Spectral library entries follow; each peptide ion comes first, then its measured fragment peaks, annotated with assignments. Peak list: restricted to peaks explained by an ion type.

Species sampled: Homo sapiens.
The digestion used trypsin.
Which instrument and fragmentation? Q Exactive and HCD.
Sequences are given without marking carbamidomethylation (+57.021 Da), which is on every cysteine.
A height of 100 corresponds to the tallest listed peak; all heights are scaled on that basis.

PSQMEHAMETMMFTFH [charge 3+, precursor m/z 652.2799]
156.079,100 y1
157.100,22 a2
185.094,21 b2
303.150,31 y2
341.658,13 y5^2
355.652,51 b6^2
391.173,30 b7^2
404.197,17 y3
551.266,21 y4
562.739,15 b10-18^2
571.736,19 b10^2
682.310,21 y5
710.303,12 b6
781.342,13 b7
929.402,14 y15^2
1043.446,14 y8
How sure: 99%

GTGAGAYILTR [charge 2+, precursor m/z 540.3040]
86.098,100 imm. L/I
131.083,14 a2
136.077,23 imm. Y
141.067,8 b2-18
159.077,9 b2
175.121,20 y1
198.089,17 b3-18
216.102,17 b3
258.151,8 y2-18
276.164,9 y2
502.342,8 y4
665.399,23 y5
736.444,8 y6
793.465,33 y7
921.513,15 y9
How sure: 99%